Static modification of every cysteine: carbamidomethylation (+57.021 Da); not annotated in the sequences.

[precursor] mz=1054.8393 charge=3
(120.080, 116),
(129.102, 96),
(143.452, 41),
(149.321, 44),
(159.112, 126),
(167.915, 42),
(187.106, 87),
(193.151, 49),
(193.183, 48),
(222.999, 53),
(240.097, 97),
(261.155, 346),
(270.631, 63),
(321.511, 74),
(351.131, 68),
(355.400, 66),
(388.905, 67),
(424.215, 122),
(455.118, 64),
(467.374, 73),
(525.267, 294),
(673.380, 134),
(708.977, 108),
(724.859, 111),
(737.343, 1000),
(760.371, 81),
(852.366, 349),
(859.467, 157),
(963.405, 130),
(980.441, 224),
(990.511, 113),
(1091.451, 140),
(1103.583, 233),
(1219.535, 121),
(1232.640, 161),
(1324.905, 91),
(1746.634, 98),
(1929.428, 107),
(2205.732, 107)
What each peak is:
m/z 120.080: F immonium
m/z 129.102: y1-18
m/z 159.112: a2
m/z 187.106: b2
m/z 261.155: y2
m/z 424.215: y3
m/z 525.267: y4
m/z 673.380: b7
m/z 724.859: b13-18^2
m/z 737.343: y6
m/z 760.371: b14-18^2
m/z 852.366: y7
m/z 859.467: b8
m/z 963.405: y8-17
m/z 980.441: y8
m/z 990.511: b9
m/z 1091.451: y9-17
m/z 1103.583: b10
m/z 1219.535: y10-17
m/z 1232.640: b11
Proposed sequence: SVASSKLWMLEFSAFLEQQQDPDTYNK, 90%
Calculated monoisotopic mass: 3161.5016 Da
Error: -1.7 ppm
Matched intensity: 75%
Cleavages seen: 12 of 26
From protein: Transcriptional enhancer factor TEF-3 (TEAD4, Q15561)
Species: Homo sapiens
Measured neutral mass: 3161.496 Da

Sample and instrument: Derived from Homo sapiens. Cleavage enzyme: trypsin. Fragmentation mode: HCD.